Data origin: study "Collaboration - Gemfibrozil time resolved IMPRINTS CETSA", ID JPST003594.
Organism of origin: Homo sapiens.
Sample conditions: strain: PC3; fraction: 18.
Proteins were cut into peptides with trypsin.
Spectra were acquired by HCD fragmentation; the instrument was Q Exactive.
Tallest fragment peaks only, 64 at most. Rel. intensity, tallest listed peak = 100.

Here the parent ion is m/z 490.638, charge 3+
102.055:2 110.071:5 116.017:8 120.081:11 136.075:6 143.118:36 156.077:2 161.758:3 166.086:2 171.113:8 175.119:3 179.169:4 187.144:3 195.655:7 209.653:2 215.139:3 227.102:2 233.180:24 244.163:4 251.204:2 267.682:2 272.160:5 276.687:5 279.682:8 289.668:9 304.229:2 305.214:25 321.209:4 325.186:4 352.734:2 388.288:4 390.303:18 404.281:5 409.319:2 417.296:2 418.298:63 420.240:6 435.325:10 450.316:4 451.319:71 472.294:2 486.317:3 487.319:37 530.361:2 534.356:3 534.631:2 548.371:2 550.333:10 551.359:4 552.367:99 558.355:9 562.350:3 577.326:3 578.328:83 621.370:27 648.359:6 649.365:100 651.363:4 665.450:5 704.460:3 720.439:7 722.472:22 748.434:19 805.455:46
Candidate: [TMTpro]-IC[Carbamidomethyl]AVGITK[TMTpro] (prob. 99%)
Modified residues: a TMTpro tag on the N-terminus, carbamidomethylation on C2 and a TMTpro tag on K8
Elemental formula: C53[13C]14H118N12[15N]4O17S
Intensity explained: 75%
Backbone bonds with an ion: 7 of 7
Protein's organism: Homo sapiens
Observed mass: 1468.892 Da
Order not fixed by the main ion series: none
Assigned peaks:
102.055 2 n/a
110.071 5 n/a
116.017 8 n/a
120.081 11 n/a
136.075 6 n/a
143.118 36 int. AV-CO
156.077 2 n/a
161.758 3 n/a
166.086 2 n/a
171.113 8 int. AV
175.119 3 n/a
179.169 4 n/a
187.144 3 int. IT-CO
195.655 7 n/a
209.653 2 n/a
215.139 3 int. IT
227.102 2 n/a
233.180 24 n/a
244.163 4 n/a
251.204 2 n/a
267.682 2 y2-H2O(2+)
272.160 5 int. GIT
276.687 5 y2(2+)
279.682 8 n/a
289.668 9 n/a
304.229 2 n/a
305.214 25 intact tag
321.209 4 n/a
325.186 4 n/a
352.734 2 y4-H2O(2+)
388.288 4 n/a
390.303 18 a1
404.281 5 n/a
409.319 2 n/a
417.296 2 n/a
418.298 63 b1
420.240 6 n/a
435.325 10 n/a
450.316 4 n/a
451.319 71 y1
472.294 2 n/a
486.317 3 n/a
487.319 37 n/a
530.361 2 n/a
534.356 3 y2-H2O
534.631 2 n/a
548.371 2 n/a
550.333 10 a2
551.359 4 n/a
552.367 99 y2
558.355 9 n/a
562.350 3 n/a
577.326 3 n/a
578.328 83 b2
621.370 27 a3
648.359 6 n/a
649.365 100 b3
651.363 4 n/a
665.450 5 y3
704.460 3 y4-H2O
720.439 7 a4
722.472 22 y4
748.434 19 b4
805.455 46 b5